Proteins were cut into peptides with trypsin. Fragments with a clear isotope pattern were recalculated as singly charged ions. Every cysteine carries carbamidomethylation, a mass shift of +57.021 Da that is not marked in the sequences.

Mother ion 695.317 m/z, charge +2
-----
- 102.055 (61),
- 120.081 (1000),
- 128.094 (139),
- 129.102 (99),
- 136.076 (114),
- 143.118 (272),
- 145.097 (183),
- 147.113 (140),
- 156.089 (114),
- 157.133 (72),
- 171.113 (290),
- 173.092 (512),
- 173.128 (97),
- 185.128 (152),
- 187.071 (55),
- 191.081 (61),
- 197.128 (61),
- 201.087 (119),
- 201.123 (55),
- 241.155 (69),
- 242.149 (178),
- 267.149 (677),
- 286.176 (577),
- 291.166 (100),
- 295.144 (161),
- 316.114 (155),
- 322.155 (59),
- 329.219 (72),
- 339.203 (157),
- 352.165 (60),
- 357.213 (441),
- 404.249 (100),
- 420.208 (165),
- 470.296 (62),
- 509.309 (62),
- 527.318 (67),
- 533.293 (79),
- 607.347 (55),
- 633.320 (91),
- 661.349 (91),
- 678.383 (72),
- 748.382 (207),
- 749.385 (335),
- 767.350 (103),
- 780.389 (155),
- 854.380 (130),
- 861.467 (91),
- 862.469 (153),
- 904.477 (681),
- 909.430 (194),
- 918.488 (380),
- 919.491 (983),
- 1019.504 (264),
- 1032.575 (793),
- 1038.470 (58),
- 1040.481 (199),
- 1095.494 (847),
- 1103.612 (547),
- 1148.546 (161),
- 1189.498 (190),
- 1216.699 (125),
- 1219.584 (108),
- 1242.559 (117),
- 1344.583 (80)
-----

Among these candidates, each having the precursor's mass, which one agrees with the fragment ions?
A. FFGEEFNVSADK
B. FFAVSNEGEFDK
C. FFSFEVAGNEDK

Final answer: A, FFGEEFNVSADK.

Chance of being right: 99%
Peak identities:
mz,ion
102.06,immonium E
120.08,immonium F
129.10,y1-H2O
147.11,y1
267.15,a2
295.14,b2
316.11,internal GEE
352.17,b3
420.21,y4
633.32,y6
780.39,y7
909.43,y8
1038.47,y9
1095.49,y10
1242.56,y11